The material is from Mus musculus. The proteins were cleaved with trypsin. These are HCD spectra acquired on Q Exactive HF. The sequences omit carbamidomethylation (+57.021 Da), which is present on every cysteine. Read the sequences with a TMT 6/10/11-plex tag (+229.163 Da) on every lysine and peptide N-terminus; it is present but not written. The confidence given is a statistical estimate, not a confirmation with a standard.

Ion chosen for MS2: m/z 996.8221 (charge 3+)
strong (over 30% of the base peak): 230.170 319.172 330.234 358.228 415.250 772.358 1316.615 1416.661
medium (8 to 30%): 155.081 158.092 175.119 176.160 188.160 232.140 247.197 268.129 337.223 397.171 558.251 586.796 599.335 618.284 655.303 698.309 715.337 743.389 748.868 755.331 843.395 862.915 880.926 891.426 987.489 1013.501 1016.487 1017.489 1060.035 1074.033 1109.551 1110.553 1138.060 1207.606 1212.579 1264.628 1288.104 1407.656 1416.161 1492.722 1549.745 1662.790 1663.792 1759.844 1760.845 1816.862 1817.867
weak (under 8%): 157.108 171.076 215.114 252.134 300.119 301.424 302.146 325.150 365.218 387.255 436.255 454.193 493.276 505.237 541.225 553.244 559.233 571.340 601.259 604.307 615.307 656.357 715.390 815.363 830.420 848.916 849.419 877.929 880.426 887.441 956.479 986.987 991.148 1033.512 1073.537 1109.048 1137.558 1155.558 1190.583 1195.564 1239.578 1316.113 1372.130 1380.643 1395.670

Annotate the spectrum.
175.119 (y1 +R) | 232.140 (y2 +G) | 319.172 (y3 +S) | 505.237 (y5 +GE) | 618.284 (y6 +P[Oxidation]) | 715.337 (y7 +P) | 772.358 (y8 +G) | 843.395 (y9 +A) | 956.479 (y10 +L) | 1013.501 (y11 +G) | 1110.553 (y12 +P) | 1207.606 (y13 +P) | 604.307 (y13(2+)) | 1264.628 (y14 +G) | 1395.670 (y15 +M) | 1492.722 (y16 +P) | 1549.745 (y17 +G) | 1662.790 (y18 +P[Oxidation]) | 1759.844 (y19 +P) | 880.426 (y19(2+)) | 1816.862 (y20 +G) | 986.987 (y21(2+) +R) | 1195.564 (y26(2+)) | 1316.113 (y29(2+) +GPS) | 358.228 (b1 +Q) | 415.250 (b2 +G) | 599.335 (b4 +PS) | 656.357 (b5 +G) | 743.389 (b6 +S) | 830.420 (b7 +S) | 887.441 (b8 +G) | 1016.487 (b9 +E) | 586.796 (b10(2+) +R) | 615.307 (b11(2+) +G) | 748.868 (b14(2+) +PP[Oxidation]G) | 862.915 (b16(2+) +PM) | 891.426 (b17(2+) +G) | 1073.537 (b21(2+)) | 1109.048 (b22(2+) +A) | 1137.558 (b23(2+) +G) | 1407.656 (b29(2+)) | 157.108 (y1-H2O) | 158.092 (y1-NH3) | 215.114 (y2-NH3) | 302.146 (y3-NH3) | 601.259 (y6-NH3) | 698.309 (y7-NH3) | 755.331 (y8-NH3) | 1190.583 (y13-NH3) | 1155.558 (b10-NH3) | 1212.579 (b11-NH3) | 330.234 (a1) | 387.255 (a2) | 571.340 (a4) | 715.390 (a6) | 991.148 (parent-NH3(3+)) | 155.081 (internal GP) | 171.076 (internal P[Oxidation]G) | 252.134 (internal GPP) | 268.129 (internal GPP[Oxidation]) | 300.119 (internal P[Oxidation]GE) | 325.150 (internal GPP[Oxidation]G) | 365.218 (internal PPGL) | 397.171 (internal PP[Oxidation]GE) | 436.255 (internal PPGLA) | 493.276 (internal PPGLAG) | 541.225 (internal PP[Oxidation]GESG) | 553.244 (internal PP[Oxidation]GPMG) | 230.170 (intact tag) | 880.926 (y19(2+) M+1) | 987.489 (y21(2+) M+1) | 1074.033 (b21(2+) M+1) | 1109.551 (b22(2+) M+1) | 1138.060 (b23(2+) M+1) | 1663.792 (y18 M+1) | 1760.845 (y19 M+1) | 1817.867 (y20 M+1)

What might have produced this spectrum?
#1 QGPSGSSGERGPP[Oxidation]GPMGPPGLAGPP[Oxidation]GESGR (fairly confident)

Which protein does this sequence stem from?
Collagen alpha-1(I) chain (Col1a1, P11087), residues 974 to 1003.

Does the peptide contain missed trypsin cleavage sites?
1 skipped, after R10.